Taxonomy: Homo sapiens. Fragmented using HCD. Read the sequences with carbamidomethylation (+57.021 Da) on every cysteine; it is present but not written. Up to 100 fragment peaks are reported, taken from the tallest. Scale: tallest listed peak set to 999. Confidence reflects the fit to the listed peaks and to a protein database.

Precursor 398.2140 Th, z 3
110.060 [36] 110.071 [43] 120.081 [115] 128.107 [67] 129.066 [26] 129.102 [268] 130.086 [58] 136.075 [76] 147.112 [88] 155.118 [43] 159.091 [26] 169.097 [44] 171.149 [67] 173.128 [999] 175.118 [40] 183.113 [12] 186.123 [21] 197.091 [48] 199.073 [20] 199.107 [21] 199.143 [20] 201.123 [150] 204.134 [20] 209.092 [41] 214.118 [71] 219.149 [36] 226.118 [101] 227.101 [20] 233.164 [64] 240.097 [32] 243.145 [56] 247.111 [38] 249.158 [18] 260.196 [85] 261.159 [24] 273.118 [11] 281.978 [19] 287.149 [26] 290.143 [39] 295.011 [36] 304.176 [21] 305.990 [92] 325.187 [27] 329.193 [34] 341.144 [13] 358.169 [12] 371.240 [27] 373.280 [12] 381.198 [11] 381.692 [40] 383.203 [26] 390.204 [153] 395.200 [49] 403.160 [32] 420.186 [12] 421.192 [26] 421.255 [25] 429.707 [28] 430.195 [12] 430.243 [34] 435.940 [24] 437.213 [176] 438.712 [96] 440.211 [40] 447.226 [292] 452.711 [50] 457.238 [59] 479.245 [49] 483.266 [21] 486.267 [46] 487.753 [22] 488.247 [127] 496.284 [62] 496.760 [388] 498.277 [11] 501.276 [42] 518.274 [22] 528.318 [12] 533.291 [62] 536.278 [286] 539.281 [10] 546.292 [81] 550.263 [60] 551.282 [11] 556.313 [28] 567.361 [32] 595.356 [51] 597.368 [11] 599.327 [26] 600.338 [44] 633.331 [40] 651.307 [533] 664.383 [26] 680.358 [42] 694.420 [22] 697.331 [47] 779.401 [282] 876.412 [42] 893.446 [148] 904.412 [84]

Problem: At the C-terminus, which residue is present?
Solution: D (aspartate).

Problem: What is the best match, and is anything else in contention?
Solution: TVVNKDVFRD
Probability: 0.99

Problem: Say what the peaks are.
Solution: y2 (290.143), y3 (437.213), y4 (536.278), y5 (651.307), y6 (779.401), y6++ (390.204), y7 (893.446), y7++ (447.226), y8++ (496.760), y9++ (546.292), b2 (201.123), y2-NH3 (273.118), y3-NH3 (420.186), y4-H2O (518.274), y6-H2O++ (381.198), y6-NH3++ (381.692), y7-NH3 (876.412), y7-NH3++ (438.712), y8-H2O++ (487.753), y8-NH3++ (488.247), b2-H2O (183.113), a2 (173.128), internal-VV-CO (171.149), internal-VN-CO (186.123), internal-VV (199.143), internal-VN (214.118), internal-NK (243.145), internal-FR (304.176), internal-NKD (358.169), internal-VNKD (457.238), immonium F (120.081)

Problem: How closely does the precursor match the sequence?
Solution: Error -3.9 ppm vs. calculated m/z 398.2155.

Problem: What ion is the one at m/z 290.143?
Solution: m/z: 290.143 | Ion: y2 | Description: the last 2 residues (RD), charge 1+